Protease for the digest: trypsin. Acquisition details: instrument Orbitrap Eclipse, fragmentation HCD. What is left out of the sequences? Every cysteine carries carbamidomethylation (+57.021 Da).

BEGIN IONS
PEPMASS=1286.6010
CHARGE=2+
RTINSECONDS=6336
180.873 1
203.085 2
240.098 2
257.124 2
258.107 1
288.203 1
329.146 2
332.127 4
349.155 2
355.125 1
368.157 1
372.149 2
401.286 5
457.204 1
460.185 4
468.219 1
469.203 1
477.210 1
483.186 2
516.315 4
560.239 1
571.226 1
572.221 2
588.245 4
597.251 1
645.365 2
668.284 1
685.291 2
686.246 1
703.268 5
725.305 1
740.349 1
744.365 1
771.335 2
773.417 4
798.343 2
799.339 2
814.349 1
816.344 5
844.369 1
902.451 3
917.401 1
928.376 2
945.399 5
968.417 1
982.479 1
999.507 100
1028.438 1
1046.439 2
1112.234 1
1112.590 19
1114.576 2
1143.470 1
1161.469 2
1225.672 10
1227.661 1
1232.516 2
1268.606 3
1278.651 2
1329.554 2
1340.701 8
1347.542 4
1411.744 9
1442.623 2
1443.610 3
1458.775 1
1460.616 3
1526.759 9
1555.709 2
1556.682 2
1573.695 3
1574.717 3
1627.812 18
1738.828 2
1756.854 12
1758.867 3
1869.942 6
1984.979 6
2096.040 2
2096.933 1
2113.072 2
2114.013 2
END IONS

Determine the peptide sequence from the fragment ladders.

The precursor sits at m/z 1286.6010 with charge 2+, so the neutral mass is 2571.187 Da.

y ladder, read from the C-terminal end, beginning with water plus a proton (19.018):
y2 288.203: +269.185 = a gap, perhaps L/I + R
y3 401.286: +113.083 = L/I
y4 516.315: +115.029 = D
y5 645.365: +129.050 = E
y6 773.417: +128.052 = Q
y7 902.451: +129.034 = E
y8 999.507: +97.056 = P
y9 1112.590: +113.083 = L/I
y10 1225.672: +113.082 = L/I
y11 1340.701: +115.029 = D
y12 1411.744: +71.043 = A
y13 1526.759: +115.015 = D
y14 1627.812: +101.053 = T
y15 1756.854: +129.042 = E
y16 1869.942: +113.088 = L/I
y17 1984.979: +115.037 = D
What is left from the last y ion to MH+: 587.22 = a gap that this step does not resolve

b ions, from the N-terminus, starting at a proton (1.007):
b2 203.085: +202.078 = a gap, perhaps A + M, or D + S, or T + T
b3 332.127: +129.042 = E
b4 460.185: +128.058 = Q
b5 588.245: +128.060 = Q
b6 703.268: +115.023 = D
b7 816.344: +113.076 = L/I
b8 945.399: +129.055 = E
b9 1046.439: +101.040 = T
b10 1161.469: +115.030 = D
b11 1232.516: +71.047 = A
b12 1347.542: +115.026 = D
b13 1460.616: +113.074 = L/I
b14 1573.695: +113.079 = L/I

Sequence with mass gaps: [202.078 Da]EQQDLETDADLLPEQEDL[269.185 Da]. L = Leu or Ile.

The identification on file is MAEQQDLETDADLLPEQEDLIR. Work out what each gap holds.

202.078 = MA (calculated 202.078)
269.185 = IR (calculated 269.185)
The whole peptide comes to 2571.201 Da, against 2571.187 measured.

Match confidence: 0.99
Fragment matches: 288.203 y2, 401.286 y3, 516.315 y4, 645.365 y5, 773.417 y6, 902.451 y7, 999.507 y8, 1112.590 y9, 1225.672 y10, 1340.701 y11, 1411.744 y12, 1526.759 y13, 1627.812 y14, 1756.854 y15, 1869.942 y16, 1984.979 y17, 203.085 b2, 332.127 b3, 460.185 b4, 588.245 b5, 703.268 b6, 816.344 b7, 945.399 b8, 1046.439 b9, 1161.469 b10, 1232.516 b11, 1347.542 b12, 1460.616 b13, 1573.695 b14, 982.479 y8-17, 1738.828 y15-18, 571.226 b5-17, 686.246 b6-17, 798.343 b7-18, 799.339 b7-17, 928.376 b8-17, 1028.438 b9-18, 1143.470 b10-18, 1442.623 b13-18, 1443.610 b13-17, 1555.709 b14-18, 1556.682 b14-17, 917.401 a8, 240.098 EQ-18 internal, 257.124 QQ internal, 258.107 EQ internal, 329.146 AEQ internal, 372.149 QQD internal, 457.204 AEQQ internal